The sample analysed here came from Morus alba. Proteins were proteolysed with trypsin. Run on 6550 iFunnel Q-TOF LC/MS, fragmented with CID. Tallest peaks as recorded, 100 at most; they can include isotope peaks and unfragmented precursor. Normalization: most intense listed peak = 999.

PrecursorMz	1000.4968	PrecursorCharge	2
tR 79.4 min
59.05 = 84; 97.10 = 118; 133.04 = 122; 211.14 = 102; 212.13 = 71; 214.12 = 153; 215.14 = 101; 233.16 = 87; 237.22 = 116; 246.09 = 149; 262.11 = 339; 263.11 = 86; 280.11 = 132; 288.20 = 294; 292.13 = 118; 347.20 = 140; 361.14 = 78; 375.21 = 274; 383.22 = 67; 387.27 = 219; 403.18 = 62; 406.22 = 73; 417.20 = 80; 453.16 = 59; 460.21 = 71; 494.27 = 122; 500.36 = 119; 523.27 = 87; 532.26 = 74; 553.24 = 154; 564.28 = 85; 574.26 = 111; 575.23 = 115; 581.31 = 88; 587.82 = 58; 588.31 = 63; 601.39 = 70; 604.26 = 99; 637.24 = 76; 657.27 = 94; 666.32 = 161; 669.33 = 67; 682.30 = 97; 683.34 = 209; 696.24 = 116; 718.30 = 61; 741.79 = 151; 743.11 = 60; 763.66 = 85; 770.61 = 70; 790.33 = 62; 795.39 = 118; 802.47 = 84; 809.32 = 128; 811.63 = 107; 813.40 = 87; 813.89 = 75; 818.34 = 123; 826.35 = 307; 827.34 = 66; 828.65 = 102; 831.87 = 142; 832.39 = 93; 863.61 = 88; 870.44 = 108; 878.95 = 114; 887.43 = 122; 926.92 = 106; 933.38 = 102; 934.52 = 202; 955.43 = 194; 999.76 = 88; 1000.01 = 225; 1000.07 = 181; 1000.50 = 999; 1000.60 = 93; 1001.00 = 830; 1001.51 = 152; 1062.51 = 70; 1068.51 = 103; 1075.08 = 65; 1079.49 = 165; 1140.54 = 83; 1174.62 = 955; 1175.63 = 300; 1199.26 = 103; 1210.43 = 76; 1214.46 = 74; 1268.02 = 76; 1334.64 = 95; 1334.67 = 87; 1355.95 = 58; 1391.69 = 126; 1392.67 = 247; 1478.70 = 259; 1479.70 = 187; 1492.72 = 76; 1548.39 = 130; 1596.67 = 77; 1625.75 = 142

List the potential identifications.
FNIFSGC[Carbamidomethyl]PSGC[Carbamidomethyl]TATIVLR
ID confidence: high

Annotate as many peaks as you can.
b_2	262.11
b_2 13C	263.11
y_2	288.20
internal-FSG	292.13
a_3	347.20
b_3	375.21
y_3	387.27
y_4	500.36
y_11++	587.82
y_5	601.39
b_6	666.32
b_7-NH3	809.32
y_15++	813.40
b_7	826.35
b_7 13C	827.34
parent++	1000.50
parent++ 13C	1001.00
y_11	1174.62
y_11 13C	1175.63
y_12	1334.67
y_13	1391.69
y_14	1478.70
y_14 13C	1479.70
b_15-NH3	1596.67
y_15	1625.75